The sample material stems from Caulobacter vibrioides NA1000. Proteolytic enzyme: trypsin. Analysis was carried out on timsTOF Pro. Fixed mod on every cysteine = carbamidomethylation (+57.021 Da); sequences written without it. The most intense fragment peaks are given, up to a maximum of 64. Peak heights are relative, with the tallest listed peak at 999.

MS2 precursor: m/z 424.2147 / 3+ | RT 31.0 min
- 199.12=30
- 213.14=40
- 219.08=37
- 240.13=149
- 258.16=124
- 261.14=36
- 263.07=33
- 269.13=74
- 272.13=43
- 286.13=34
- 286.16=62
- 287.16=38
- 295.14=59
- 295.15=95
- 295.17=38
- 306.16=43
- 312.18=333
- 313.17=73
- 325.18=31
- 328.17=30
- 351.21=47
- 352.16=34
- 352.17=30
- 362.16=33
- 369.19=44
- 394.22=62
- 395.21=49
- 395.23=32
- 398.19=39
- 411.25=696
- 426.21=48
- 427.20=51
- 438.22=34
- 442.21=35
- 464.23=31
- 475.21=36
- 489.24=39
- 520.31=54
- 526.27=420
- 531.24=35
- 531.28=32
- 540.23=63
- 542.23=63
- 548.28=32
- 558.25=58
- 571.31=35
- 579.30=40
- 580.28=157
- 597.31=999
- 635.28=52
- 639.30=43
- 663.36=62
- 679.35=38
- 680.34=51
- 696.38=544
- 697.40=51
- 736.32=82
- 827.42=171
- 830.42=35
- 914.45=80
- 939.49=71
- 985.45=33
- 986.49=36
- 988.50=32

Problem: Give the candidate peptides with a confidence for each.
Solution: WVASMVADVHR, 99%

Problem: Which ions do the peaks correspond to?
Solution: int. SM (219.08), a2 (258.16), y2-NH3 (295.15), y2 (312.18), int. DVH (352.16), y3-NH3 (394.22), y3 (411.25), b4-H2O (426.21), y4 (526.27), y5-H2O (579.30), y5-NH3 (580.28), y5 (597.31), y6-NH3 (679.35), y6 (696.38), y7 (827.42), y8 (914.45)

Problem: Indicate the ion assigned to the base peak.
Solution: The identity of the m/z 597.31 peak is y5: the last 5 residues (ADVHR), charge 1+.

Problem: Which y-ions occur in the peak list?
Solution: y2, y3, y4, y5, y6, y7 and y8.

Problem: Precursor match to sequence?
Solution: The mass error is -5.2 ppm, as the calculated m/z is 424.2169.